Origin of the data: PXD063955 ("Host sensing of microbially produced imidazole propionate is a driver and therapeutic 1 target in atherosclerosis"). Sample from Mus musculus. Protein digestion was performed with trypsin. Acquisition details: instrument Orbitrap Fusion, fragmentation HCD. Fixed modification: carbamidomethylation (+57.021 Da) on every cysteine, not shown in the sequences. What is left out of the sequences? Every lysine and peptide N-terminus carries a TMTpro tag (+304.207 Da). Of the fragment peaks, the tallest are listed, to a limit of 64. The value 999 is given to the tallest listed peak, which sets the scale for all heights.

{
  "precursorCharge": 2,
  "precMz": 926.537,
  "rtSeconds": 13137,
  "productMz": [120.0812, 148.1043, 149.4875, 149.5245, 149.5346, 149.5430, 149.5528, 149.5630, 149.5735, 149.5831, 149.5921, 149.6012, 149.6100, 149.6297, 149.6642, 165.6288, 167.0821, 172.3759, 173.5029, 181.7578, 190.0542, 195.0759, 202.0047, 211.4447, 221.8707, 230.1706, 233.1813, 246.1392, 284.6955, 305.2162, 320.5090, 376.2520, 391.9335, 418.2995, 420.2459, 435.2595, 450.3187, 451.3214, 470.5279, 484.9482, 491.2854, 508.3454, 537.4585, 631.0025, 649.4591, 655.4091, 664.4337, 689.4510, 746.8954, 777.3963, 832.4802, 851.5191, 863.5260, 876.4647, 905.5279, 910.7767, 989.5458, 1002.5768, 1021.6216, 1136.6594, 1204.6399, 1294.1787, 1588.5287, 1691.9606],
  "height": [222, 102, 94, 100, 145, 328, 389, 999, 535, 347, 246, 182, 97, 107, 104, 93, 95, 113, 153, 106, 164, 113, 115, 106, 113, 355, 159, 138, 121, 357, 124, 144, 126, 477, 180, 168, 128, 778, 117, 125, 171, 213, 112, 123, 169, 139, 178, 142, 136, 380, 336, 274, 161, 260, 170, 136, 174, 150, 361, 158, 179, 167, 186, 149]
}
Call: N(+0.98)IEDVIAQGVGK (confident, 99%)
Mods: deamidation on N1
Calculated mass: 1851.0599 Da
Matched intensity: 20%
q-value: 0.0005
Measured neutral mass: 1851.059 Da
Annotation: 451.3214 (y1), 508.3454 (y2), 664.4337 (y4), 863.5260 (y6), 420.2459 (b1), 777.3963 (b4), 876.4647 (b5), 989.5458 (b6), 305.2162 (intact tag)